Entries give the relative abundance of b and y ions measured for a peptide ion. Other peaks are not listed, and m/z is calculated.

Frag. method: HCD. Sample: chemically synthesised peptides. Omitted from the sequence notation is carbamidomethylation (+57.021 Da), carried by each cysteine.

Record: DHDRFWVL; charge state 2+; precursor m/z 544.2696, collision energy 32
132.102 253 y1+
231.170 179 y2+
253.093 432 b2+
262.614 60 b4++
336.148 179 b5++
368.120 30 b3+
429.188 924 b6++
478.722 343 b7++
486.756 119 y7++
524.221 149 b4+
671.290 477 b5+
720.419 104 y5+
835.446 492 y6+
857.369 999 b6+
956.437 209 b7+

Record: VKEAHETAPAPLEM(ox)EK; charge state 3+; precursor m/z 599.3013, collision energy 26
228.171 40 b2+
347.680 30 b6++
381.689 739 y6++
398.203 100 b7++
417.207 20 y7++
423.191 30 y3+
433.722 480 b8++
465.734 649 y8++
482.248 260 b9++
501.252 60 y9++
517.767 659 b10++
552.233 70 y4+
565.309 50 b5+
566.293 70 b11++
622.835 20 b12++
665.317 80 y5+
684.827 30 y12++
694.352 30 b6+
720.345 20 y13++
762.370 999 y6+
784.867 160 y14++
833.407 130 y7+
848.914 50 y15++
866.437 609 b8+
930.460 470 y8+
1001.497 40 y9+
1034.526 260 b10+
1102.545 20 y10+

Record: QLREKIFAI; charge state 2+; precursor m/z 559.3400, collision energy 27
132.102 207 y1+
203.139 536 y2+
242.150 85 b2+
350.207 268 y3+
384.740 146 b6++
398.251 73 b3+
458.274 634 b7++
463.292 61 y4+
493.793 999 b8++
527.294 73 b4+
655.389 366 b5+
768.473 914 b6+
876.530 49 y7+
915.541 475 b7+
986.578 97 b8+

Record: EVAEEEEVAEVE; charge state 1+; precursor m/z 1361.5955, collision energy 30
229.118 240 b2+
300.155 180 b3+
429.198 480 b4+
558.241 639 b5+
687.283 999 b6+
816.326 989 b7+
915.394 490 b8+
986.431 330 b9+
1115.474 170 b10+

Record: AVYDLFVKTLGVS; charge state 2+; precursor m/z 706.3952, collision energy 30
106.050 190 y1+
171.113 899 b2+
205.118 390 y2+
262.140 70 y3+
334.176 200 b3+
449.203 659 b4+
562.287 410 b5+
604.366 929 y6+
703.435 829 y7+
709.356 360 b6+
808.424 160 b7+
850.503 999 y8+
963.587 330 y9+
1037.567 410 b9+
1078.614 350 y10+
1150.651 100 b10+
1207.672 470 b11+
1241.678 280 y11+

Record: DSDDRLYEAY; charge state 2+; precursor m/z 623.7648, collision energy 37
182.081 999 y1+
203.066 60 b2+
253.118 210 y2+
318.093 20 b3+
433.120 20 b4+
589.221 330 b5+
702.305 220 b6+
814.409 20 y6+
865.369 240 b7+
929.436 50 y7+
994.411 619 b8+
1044.463 60 y8+
1065.448 90 b9+

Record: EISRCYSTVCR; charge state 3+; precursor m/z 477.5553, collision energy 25
175.119 40 y1+
217.613 30 y3++
243.134 40 b2+
268.136 60 y4++
311.652 30 y5++
335.150 240 y2+
434.218 390 y3+
535.266 659 y4+
551.250 70 y8++
594.766 999 y9++
622.298 639 y5+
646.298 20 b5+
651.308 50 y10++
785.361 30 y6+
809.361 20 b6+

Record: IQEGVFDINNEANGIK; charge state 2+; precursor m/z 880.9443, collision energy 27
147.113 70 y1+
242.150 699 b2+
260.197 20 y2+
317.218 90 y3+
371.193 230 b3+
428.214 150 b4+
431.261 100 y4+
502.298 120 y5+
527.282 210 b5+
617.807 30 y11++
631.341 60 y6+
674.351 60 b6+
745.384 120 y7+
760.373 110 y14++
789.378 70 b7+
824.402 100 y15++
859.427 420 y8+
902.462 40 b8+
972.511 250 y9+
1016.505 10 b9+
1087.538 460 y10+
1234.606 999 y11+
1333.675 100 y12+
1390.696 320 y13+
1519.739 450 y14+

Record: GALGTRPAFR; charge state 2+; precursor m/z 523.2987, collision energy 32
129.066 123 b2+
175.119 999 y1+
242.150 123 b3+
299.171 46 b4+
322.187 46 y2+
374.217 77 y6++
459.269 108 y8++
490.277 707 y4+
494.788 61 y9++
556.320 307 b6+
724.410 108 b8+
804.448 61 y7+
871.478 476 b9+

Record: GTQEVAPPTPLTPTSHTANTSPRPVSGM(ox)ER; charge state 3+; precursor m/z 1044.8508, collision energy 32
159.076 16 b2+
175.119 78 y1+
287.135 78 b3+
416.178 219 b4+
515.246 109 b5+
586.283 125 b6+
683.336 31 b7+
791.372 31 y7+
871.916 31 y16++
881.436 16 b9+
970.966 140 y18++
1021.490 62 y19++
1044.526 453 y9+
1045.013 187 b21++
1078.032 16 y20++
1126.558 265 y21++
1177.082 16 y22++
1220.117 62 b24++
1225.608 250 y23++
1269.651 16 b25++
1274.135 999 y24++
1309.653 234 y25++
1359.187 47 y26++
1423.709 31 y27++

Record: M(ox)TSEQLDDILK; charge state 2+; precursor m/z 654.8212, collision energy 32
147.113 569 y1+
249.090 869 b2+
260.197 579 y2+
336.122 60 b3+
373.281 300 y3+
465.165 90 b4+
488.308 360 y4+
593.224 30 b5+
603.335 549 y5+
716.419 739 y6+
844.477 420 y7+
936.362 50 b8+
973.520 360 y8+
1060.552 999 y9+
1161.600 250 y10+

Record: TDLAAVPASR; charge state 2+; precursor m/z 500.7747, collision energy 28
175.119 20 y1+
217.082 390 b2+
330.166 400 b3+
333.188 10 y3+
392.737 30 y8++
401.203 140 b4+
430.241 999 y4+
472.240 150 b5+
529.309 390 y5+
571.309 50 b6+
600.346 779 y6+
671.383 619 y7+
784.468 170 y8+
899.495 20 y9+